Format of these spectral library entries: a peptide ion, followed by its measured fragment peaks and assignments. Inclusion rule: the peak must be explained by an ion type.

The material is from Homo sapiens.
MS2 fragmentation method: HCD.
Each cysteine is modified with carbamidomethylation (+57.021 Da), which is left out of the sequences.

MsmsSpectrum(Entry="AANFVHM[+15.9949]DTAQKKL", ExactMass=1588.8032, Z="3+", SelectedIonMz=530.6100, mass=[724.371,115.087,143.082,759.890,667.348,593.816,544.281,524.934,715.858,483.249,257.126,524.599,506.928,120.082,751.377,262.120,376.200,234.125,110.072,729.858,404.193,186.089,587.390,361.188,635.353,237.137], height=[100,38,36,24,24,23,18,13,12,12,10,10,9,6,6,5,5,5,4,4,4,3,3,3,3,2], annotation=["y12²⁺","a2","b2","y13²⁺","y11²⁺","y10²⁺","y9²⁺","prec-NH3³⁺","y12-NH3²⁺","y12³⁺","b3","prec-H2O³⁺","y13³⁺","Imm-F","y13-NH3²⁺","int(NF)","a4","int(NF-CO)","Imm-H","b13²⁺","b4","int(AN)","y5","int(NFV)","y11-CH4SO²⁺","int(VH)"])
Confidence: very strong, 99%

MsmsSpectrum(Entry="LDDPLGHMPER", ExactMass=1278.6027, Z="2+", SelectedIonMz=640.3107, mass=[468.740,726.335,936.472,401.213,526.253,532.254,669.315,183.149,839.422,175.119,344.144,363.671,335.161,583.769,229.118,1051.494,748.358,441.198,195.088,201.124,211.144,326.131,420.211,213.086,110.072], height=[100,95,49,43,41,41,26,24,21,20,15,9,8,8,7,7,6,6,5,5,5,5,5,4,3], annotation=["y8²⁺","y6","y8","y3","y9²⁺","y4","y5","int(PL-CO)","y7","y1","b3","y6²⁺","y5²⁺","y10²⁺","b2","y9","b7","b4","int(GH)","a2","int(PL)","b3-H2O","y7²⁺","int(DP)","Imm-H"])
Confidence: very strong, 99%